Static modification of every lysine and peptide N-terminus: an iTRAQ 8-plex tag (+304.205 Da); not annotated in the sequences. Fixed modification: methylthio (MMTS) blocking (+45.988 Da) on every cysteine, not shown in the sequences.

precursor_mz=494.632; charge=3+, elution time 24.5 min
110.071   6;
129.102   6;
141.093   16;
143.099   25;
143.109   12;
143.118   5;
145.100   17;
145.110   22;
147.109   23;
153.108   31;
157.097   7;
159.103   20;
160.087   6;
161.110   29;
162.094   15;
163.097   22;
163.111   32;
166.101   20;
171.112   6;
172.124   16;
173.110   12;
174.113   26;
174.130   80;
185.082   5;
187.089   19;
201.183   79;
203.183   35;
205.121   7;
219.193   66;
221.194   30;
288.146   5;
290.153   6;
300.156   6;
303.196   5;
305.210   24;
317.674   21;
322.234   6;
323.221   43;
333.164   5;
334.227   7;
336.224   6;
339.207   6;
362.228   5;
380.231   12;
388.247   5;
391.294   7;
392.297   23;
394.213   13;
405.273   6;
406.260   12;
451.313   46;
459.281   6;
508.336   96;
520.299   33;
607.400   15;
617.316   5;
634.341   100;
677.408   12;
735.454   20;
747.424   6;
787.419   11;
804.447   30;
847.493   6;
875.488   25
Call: TNNLGAVGK (prob. 0.99)
PTMs: only the fixed ones
Elemental formula: C50[13C]14H112N18[15N]2O19
Calculated mass: 1480.8823 Da
Bonds covered: 8 of 8
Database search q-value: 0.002
Source protein: SCP domain-containing protein (T4E_191, A0A0V0Y356)
Residues: 250-258
Labelled peaks:
m/z 451.313: y1
m/z 508.336: y2
m/z 607.400: y3
m/z 735.454: y5
m/z 406.260: b1
m/z 520.299: b2
m/z 634.341: b3
m/z 747.424: b4
m/z 804.447: b5
m/z 875.488: b6
m/z 617.316: b3-NH3
m/z 787.419: b5-NH3
m/z 847.493: a6
m/z 305.210: intact tag

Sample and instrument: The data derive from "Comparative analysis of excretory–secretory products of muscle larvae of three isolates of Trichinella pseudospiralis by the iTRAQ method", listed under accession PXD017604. The sample is from Trichinella pseudospiralis. Experimental condition: material: excretory-secretory products of muscle larvae; time: muscle larva stage; isolates mixed: USA, Australia, Russia (2 channels each). The peptides come from proteins digested with trypsin. Data acquired on Q Exactive.